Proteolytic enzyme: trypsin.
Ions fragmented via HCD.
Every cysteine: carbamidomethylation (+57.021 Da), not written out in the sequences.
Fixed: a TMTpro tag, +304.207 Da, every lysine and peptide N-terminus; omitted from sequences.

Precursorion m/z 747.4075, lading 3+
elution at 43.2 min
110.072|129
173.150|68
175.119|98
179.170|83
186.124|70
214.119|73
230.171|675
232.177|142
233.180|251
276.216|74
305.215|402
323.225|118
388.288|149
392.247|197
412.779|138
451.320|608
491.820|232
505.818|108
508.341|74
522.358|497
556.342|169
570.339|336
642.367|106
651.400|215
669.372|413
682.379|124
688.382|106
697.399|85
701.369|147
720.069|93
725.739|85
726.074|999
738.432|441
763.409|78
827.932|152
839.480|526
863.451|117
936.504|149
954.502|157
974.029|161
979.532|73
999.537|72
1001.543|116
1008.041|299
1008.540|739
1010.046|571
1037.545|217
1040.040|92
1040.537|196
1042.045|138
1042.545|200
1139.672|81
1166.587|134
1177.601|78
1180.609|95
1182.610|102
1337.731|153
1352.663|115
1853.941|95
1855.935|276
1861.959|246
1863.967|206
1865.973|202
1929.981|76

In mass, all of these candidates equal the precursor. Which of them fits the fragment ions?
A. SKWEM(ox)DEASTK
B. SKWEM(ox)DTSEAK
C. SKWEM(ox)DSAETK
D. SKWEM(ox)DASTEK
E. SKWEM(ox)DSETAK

Choose B, SKWEM(ox)DTSEAK.

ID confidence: secure, 99%
Fragment annotation: 451.32 = y1, 522.36 = y2, 651.40 = y3, 738.43 = y4, 839.48 = y5, 954.50 = y6, 392.25 = b1, 412.78 = b2^2, 505.82 = b3^2, 1139.67 = b4, 570.34 = b4^2, 701.37 = b6^2, 936.50 = y6-H2O, 1037.55 = y7-CH4SO, 1166.59 = y8-CH4SO, 1352.66 = y9-CH4SO, 1337.73 = b6-CH4SO, 726.07 = parent-CH4SO^3, 305.22 = whole tag